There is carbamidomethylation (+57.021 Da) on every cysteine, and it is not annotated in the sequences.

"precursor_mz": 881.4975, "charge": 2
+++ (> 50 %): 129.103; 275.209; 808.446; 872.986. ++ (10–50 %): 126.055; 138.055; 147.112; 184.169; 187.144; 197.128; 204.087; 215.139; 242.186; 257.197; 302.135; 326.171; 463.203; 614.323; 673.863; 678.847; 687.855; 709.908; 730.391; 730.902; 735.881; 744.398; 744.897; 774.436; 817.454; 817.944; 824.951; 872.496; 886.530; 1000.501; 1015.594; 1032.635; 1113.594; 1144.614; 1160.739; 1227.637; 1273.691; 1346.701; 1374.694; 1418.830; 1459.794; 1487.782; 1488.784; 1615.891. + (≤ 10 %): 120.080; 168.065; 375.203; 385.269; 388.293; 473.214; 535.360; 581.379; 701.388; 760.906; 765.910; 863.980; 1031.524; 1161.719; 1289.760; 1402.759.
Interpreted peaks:
147.112  y1 +K
275.209  y2 +K
388.293  y3 +L
535.360  y4 +F
1032.635  y8
1160.739  y9 +K
1289.760  y10 +E
1418.830  y11 +E
709.908  y11++
774.436  y12++ +E
824.951  y13++ +T
215.139  b2 +LT
1000.501  b8
1113.594  b9 +L
1227.637  b10 +N
614.323  b10++
1374.694  b11 +F
687.855  b11++
1487.782  b12 +L
744.398  b12++
1615.891  b13 +K
808.446  b13++
129.103  y1-H2O
257.197  y2-H2O
1015.594  y8-NH3
701.388  y11-NH3++
765.910  y12-NH3++
197.128  b2-H2O
326.171  b3-H2O
678.847  b11-H2O++
735.881  b12-NH3++
187.144  a2
1346.701  a11
1459.794  a12
872.496  precursor-H2O++
872.986  precursor-NH3++
242.186  internal LK
375.203  internal LNF
120.080  immonium F
744.897  b12++ isotope
1488.784  b12 isotope
Candidate peptides:
1. LTEEEKNRLNFLKK [0.99]
Matched intensity: 72%; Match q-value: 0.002; Protein match: Alpha-S2-casein (CSN1S2, P02663); Organism: Bos taurus; Observed mass: 1760.980 Da; Residues the ladder does not order: N7-R8

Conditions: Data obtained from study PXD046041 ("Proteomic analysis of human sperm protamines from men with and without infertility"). Source organism: Homo sapiens. The study assesses protamine isoforms and post-translational modifications in human sperm to find how they differ in infertile men with reduced sperm motility or low sperm count. Sperm from fertile normozoospermic men, infertile asthenozoospermic men and infertile oligoasthenoteratozoospermic men were analysed by top-down and bottom-up LC-MS. These bottom-up runs digest gel-isolated protamine bands with trypsin, chymotrypsin or elastase. Recorded for this sample: material: sperm; extract: acid-extracted protamines, gel bands of protamine 1 and 2. Enzyme: trypsin. The instrument used was Orbitrap Fusion Lumos.